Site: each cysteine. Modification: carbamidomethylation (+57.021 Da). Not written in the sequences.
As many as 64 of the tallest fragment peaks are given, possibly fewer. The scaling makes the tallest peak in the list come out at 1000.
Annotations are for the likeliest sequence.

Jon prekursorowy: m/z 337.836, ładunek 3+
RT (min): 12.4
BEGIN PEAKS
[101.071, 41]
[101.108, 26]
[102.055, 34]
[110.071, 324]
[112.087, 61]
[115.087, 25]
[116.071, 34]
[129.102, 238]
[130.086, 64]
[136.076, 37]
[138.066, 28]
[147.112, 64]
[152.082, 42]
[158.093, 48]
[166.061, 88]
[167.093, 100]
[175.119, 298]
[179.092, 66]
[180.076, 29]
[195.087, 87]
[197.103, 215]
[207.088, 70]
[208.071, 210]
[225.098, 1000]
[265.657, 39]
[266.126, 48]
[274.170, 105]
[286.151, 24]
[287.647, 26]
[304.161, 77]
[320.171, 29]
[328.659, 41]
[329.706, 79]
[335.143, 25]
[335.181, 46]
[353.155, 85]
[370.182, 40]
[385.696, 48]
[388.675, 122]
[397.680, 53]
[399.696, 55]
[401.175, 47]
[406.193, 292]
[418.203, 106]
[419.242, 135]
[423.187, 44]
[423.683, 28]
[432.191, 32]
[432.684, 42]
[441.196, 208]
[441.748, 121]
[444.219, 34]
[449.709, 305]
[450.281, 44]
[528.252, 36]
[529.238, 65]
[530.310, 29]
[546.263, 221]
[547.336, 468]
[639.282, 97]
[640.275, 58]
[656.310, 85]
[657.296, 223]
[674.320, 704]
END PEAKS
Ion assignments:
mz,ion
175.12,y1+ +R
304.16,y2+ +E
418.20,y3+ +N
546.26,y4+ +Q
674.32,y5+ +Q
406.19,y6++ +H
449.71,y7++ +S
158.09,y1-NH3+
286.15,y2-H2O+
401.18,y3-NH3+
528.25,y4-H2O+
529.24,y4-NH3+
656.31,y5-H2O+
657.30,y5-NH3+
328.66,y5-H2O++
397.68,y6-NH3++
441.20,y7-NH3++
320.17,b3-H2O+
197.10,internal SH-CO
207.09,internal SH-H2O
225.10,internal SH
266.13,internal HQ
335.14,internal SHQ-H2O
353.16,internal SHQ
101.07,immonium Q
102.06,immonium E
110.07,immonium H
112.09,immonium R-NH3
Best candidate: ISHQQNER
Match probability: 99%
Other contenders: none in contention
Chemical formula: C40H66N16O15
Share of listed intensity explained: 63%
Cleavages seen: 7 of 7
From protein: ATP-dependent RNA helicase DHX29 (DHX29, Q7Z478)
Organism: Homo sapiens
Measured neutral mass: 1010.486 Da

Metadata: The sample analysed here came from Homo sapiens. Conditions of this sample: material: cell line; strain: TYKNUCP. Cleaved with trypsin. Fragmented using HCD.